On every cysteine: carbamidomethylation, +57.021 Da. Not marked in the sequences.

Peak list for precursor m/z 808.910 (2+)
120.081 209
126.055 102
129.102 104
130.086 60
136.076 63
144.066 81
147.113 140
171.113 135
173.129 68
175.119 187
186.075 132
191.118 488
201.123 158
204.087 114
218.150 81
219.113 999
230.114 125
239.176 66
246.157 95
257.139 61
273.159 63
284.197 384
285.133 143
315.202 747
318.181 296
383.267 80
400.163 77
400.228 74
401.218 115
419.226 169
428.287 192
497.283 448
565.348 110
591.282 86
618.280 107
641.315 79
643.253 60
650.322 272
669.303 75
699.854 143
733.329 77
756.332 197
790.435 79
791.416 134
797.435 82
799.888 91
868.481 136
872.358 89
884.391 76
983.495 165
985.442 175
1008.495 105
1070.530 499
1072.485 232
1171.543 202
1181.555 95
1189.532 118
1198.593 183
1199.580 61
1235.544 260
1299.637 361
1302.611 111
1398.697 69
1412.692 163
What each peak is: 147.11 is y1+ | 218.15 is y2+ | 315.20 is y3+ | 428.29 is y4+ | 565.35 is y5+ | 797.44 is y7+ | 983.50 is y9+ | 1070.53 is y10+ | 1198.59 is y11+ | 1299.64 is y12+ | 650.32 is y12++ | 1398.70 is y13+ | 699.85 is y13++ | 219.11 is b2+ | 318.18 is b3+ | 419.23 is b4+ | 1189.53 is b11+ | 1302.61 is b12+ | 129.10 is y1-H2O+ | 130.09 is y1-NH3+ | 201.12 is y2-NH3+ | 1181.56 is y11-NH3+ | 591.28 is y11-NH3++ | 641.32 is y12-H2O++ | 401.22 is b4-H2O+ | 191.12 is a2+ | 230.11 is TQ internal | 120.08 is imm. F
Best hit: AFVTQSDATMHLPAK (0.99)
Formula: C71H113N19O22S
Calculated mass: 1615.8028 Da
Matched intensity: 57%
Organism: Psylliodes chrysocephalus
Order taken from the database: A1-F2, D7-A8, T9-M10
Probably mixed in: VALVYGQM(ox)NEPPGAR (2+), giving 171.11 is b2+ | 175.12 is y1+ | 246.16 is y2+ | 284.20 is b3+ | 383.27 is b4+ | 400.23 is y4+ | 497.28 is y5+ | 1072.49 is y10+ | 1235.54 is y11+

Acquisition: Organism of origin: Psylliodes chrysocephalus. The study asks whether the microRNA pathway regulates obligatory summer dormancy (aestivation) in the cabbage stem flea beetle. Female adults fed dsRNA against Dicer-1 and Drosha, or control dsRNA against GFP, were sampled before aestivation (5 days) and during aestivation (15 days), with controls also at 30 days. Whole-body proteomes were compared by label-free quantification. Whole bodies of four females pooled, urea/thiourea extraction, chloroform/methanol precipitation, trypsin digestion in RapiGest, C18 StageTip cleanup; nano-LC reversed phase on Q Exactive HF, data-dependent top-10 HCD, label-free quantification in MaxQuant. The sample: material: whole body, adult females (pool of 4). The protease used was trypsin. Fragmentation by HCD.